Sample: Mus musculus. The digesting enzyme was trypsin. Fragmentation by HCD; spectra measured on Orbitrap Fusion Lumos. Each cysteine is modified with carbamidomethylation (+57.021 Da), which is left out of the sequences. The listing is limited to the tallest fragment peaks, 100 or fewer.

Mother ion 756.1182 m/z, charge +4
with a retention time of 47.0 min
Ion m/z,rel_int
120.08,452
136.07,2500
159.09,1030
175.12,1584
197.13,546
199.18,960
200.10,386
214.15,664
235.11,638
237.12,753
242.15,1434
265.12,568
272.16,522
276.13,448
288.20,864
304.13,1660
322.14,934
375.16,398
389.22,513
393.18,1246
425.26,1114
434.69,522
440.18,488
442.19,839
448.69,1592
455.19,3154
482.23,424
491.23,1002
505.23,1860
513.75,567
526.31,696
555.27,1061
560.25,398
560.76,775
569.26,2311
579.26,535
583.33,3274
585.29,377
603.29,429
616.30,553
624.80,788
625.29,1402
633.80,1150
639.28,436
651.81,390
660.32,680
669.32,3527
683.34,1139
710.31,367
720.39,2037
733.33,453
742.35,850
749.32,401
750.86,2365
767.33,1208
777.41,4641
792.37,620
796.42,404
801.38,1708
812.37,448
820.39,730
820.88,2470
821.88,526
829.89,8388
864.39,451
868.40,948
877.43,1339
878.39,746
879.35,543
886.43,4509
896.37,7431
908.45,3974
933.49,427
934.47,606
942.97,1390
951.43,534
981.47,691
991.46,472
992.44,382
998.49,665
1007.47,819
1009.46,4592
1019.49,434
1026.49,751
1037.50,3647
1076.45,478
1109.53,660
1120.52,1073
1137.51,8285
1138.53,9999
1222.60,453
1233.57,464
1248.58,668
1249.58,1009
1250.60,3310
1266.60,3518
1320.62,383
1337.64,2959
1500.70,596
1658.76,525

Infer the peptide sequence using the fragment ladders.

The precursor has m/z 756.1182 and charge 4+, which gives a neutral mass of 3020.444 Da.

y ions: C-terminus first, starting mass water plus a proton (19.018):
y1 175.12: +156.10 = R
y2 288.20: +113.08 = L/I
y3 425.26: +137.06 = H
y4 526.31: +101.05 = T
y5 583.33: +57.02 = G
y6 720.39: +137.06 = H
y7 777.41: +57.02 = G
y8 908.45: +131.04 = M
y9 1037.50: +129.05 = E
y10 1138.53: +101.03 = T
y11 1266.60: +128.07 = Q
y12 1337.64: +71.04 = A
y13 1500.70: +163.06 = Y
y15 1658.76: +158.06 = possibly A + S, or G + T (order not shown)
MH+ - last y ion: 1362.69 = a gap, not read here

From a start of one proton (1.007), the b ions read from the N-terminal end:
b? 455.19: +454.18 = a gap, not read here
b? 639.28: +184.09 = possibly P + S (order not shown)
b? 767.33: +128.05 = Q
b? 896.37: +129.04 = E
b? 1009.46: +113.09 = L/I
b? 1137.51: +128.05 = Q
b? 1250.60: +113.09 = L/I

Joining the ladders at b 1250.60 and y 1658.76: 113.10 = L/I

Result: <454.18><184.09>QELQLL<158.06>YAQTEMGHGTHLR, incomplete where a mass is shown. L = Leu or Ile.

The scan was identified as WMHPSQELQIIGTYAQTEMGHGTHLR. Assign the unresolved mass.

WMH weighs 454.179, for the gap of 454.18.
PS weighs 184.085, for the gap of 184.09.
GT weighs 158.069, for the gap of 158.06.
Total: 3020.439 Da calculated, 3020.444 Da from the precursor.

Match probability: 0.99
Fragment matches: 136.07 = immonium Y, 159.09 = immonium W, 175.12 = y1, 200.10 = int. AQ, 214.15 = int. LQ-CO, 237.12 = int. TY-CO, 242.15 = int. LQ, 265.12 = int. TY, 272.16 = int. IGT, 288.20 = y2, 304.13 = int. GTY-H2O, 322.14 = int. GTY, 375.16 = b6-H2O++, 393.18 = int. GTYA, 425.26 = y3, 440.18 = b7-NH3++, 442.19 = int. PSQE, 448.69 = b7++, 455.19 = b3, 505.23 = b8++, 526.31 = y4, 560.25 = b9-H2O++, 569.26 = b9++, 583.33 = y5, 624.80 = y11-H2O++, 625.29 = y11-NH3++, 633.80 = y11++, 639.28 = b5, 660.32 = y12-H2O++, 669.32 = y12++, 683.34 = int. PSQELQ, 720.39 = y6, 749.32 = b6-H2O, 750.86 = y13++, 767.33 = b6, 777.41 = y7, 792.37 = y14-H2O++, 801.38 = y14++, 820.88 = y15-H2O++, 829.89 = y15++, 877.43 = y16-H2O++, 879.35 = b7-NH3, 886.43 = y16++, 896.37 = b7, 908.45 = y8, 942.97 = y17++, 981.47 = a8, 998.49 = y18-NH3++, 1009.46 = b8, 1019.49 = y9-H2O, 1037.50 = y9, 1137.51 = b9, 1138.53 = y10, 1222.60 = a10, 1233.57 = b10-NH3, 1248.58 = b22++, 1249.58 = y11-NH3, 1250.60 = b10, 1266.60 = y11, 1320.62 = y12-NH3, 1337.64 = y12, 1500.70 = y13, 1658.76 = y15